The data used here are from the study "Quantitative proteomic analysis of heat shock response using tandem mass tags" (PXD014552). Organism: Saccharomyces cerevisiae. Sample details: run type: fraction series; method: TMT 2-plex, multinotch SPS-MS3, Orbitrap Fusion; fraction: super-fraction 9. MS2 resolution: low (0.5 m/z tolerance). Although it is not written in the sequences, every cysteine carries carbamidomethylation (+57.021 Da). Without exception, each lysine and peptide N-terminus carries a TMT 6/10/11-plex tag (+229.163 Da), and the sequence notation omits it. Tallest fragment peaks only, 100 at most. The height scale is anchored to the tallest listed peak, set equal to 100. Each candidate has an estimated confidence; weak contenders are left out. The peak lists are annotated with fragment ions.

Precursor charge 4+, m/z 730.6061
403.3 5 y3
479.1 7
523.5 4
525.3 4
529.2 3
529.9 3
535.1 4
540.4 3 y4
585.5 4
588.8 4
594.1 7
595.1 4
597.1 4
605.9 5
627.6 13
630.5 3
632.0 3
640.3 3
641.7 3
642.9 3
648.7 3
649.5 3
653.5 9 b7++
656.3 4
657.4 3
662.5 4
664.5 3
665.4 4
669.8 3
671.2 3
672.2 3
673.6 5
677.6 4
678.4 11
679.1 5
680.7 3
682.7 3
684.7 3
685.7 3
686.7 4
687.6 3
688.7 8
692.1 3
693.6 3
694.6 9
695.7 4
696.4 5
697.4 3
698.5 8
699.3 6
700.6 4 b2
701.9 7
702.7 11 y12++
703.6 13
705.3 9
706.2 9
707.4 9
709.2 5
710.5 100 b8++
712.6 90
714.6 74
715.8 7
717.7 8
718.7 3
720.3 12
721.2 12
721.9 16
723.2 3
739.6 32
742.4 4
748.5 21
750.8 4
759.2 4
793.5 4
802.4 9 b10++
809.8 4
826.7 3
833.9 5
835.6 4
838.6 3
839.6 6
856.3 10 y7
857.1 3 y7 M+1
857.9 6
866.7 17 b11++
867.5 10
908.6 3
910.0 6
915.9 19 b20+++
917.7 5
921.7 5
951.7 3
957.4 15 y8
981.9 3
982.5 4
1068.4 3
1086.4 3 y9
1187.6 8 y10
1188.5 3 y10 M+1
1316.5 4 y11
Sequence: IKM(ox)EAEENPSETETNDSHLDR
Assignment confidence: confident
Chemical formula: C114[13C]8H197N31[15N]2O47S | Calculated mass: 2918.3969 Da | Intensity explained: 26% | From protein: Protein DOP1 (DOP1, Q03921) | Neutral mass: 2918.395 Da | Order taken from the database: I1-K2, M3-E7, N15-S17, L19-D20